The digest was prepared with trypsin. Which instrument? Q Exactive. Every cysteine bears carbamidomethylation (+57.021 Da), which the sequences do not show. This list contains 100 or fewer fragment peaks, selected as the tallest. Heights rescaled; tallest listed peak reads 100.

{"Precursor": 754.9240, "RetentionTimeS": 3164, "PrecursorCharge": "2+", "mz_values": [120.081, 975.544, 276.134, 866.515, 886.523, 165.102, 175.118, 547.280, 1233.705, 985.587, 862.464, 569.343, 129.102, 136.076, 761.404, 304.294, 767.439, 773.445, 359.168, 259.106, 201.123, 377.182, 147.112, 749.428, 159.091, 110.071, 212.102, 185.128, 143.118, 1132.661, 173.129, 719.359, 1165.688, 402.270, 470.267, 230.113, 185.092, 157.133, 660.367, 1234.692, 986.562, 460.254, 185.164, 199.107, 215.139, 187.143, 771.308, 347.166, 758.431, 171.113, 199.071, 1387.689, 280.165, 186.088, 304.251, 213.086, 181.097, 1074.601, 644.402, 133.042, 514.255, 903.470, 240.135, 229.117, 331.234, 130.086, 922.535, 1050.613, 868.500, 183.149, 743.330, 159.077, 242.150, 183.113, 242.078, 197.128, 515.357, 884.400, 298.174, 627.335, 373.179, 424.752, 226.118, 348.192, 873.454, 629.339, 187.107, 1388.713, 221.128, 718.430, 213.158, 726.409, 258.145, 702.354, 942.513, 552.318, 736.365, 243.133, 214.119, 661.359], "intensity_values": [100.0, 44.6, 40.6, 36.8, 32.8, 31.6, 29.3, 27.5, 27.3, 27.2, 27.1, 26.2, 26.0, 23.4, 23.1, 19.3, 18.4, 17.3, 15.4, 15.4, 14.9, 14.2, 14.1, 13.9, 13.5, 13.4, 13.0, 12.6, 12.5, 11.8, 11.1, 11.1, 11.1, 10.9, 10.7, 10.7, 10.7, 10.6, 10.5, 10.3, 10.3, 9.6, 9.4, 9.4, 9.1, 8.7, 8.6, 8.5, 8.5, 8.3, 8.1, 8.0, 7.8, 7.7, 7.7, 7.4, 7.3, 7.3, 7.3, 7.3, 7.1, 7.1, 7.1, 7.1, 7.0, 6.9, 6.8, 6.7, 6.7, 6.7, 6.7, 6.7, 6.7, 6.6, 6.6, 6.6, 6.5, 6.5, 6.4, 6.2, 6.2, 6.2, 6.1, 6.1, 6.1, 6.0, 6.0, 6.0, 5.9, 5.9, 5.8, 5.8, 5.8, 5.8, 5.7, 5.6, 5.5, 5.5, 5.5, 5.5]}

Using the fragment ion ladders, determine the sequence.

The 2+ precursor ion, m/z 754.9240, has neutral mass 1507.833 Da.

y series read C-terminus first; origin at water plus a proton (19.018):
y1 147.112: +128.094 = K
y3 331.234: +184.122 = a gap consistent with A + L/I
y4 402.270: +71.036 = A
y5 515.357: +113.087 = L/I
y6 644.402: +129.045 = E
y7 773.445: +129.043 = E
y8 886.523: +113.078 = L/I
y9 985.587: +99.064 = V
y10 1132.661: +147.074 = F
y11 1233.705: +101.044 = T
Delta mass, final y ion to intact peptide (MH+): 275.14 = a gap consistent with F + Q, or K + M(+15.99)

b series, read from the N-terminus, starting from a proton (1.007):
b2 276.134: +275.127 = a gap consistent with F + Q, or K + M(+15.99)
b3 377.182: +101.048 = T

The steps fix {275.127}TFVLEELA{184.122}K, where a mass stands for residues that they leave open. L is written for L/I.

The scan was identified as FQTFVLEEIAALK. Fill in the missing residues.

275.127 = FQ (calculated 275.127)
184.122 = AL (calculated 184.121)
The whole peptide comes to 1507.829 Da, against 1507.833 measured.

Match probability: 99%
Fragment ions: [(147.112, "y1"), (331.234, "y3"), (402.270, "y4"), (515.357, "y5"), (644.402, "y6"), (773.445, "y7"), (886.523, "y8"), (985.587, "y9"), (1132.661, "y10"), (1233.705, "y11"), (276.134, "b2"), (377.182, "b3"), (129.102, "y1-18"), (130.086, "y1-17"), (259.106, "b2-17"), (359.168, "b3-18"), (348.192, "int. TFV"), (120.081, "immonium F")]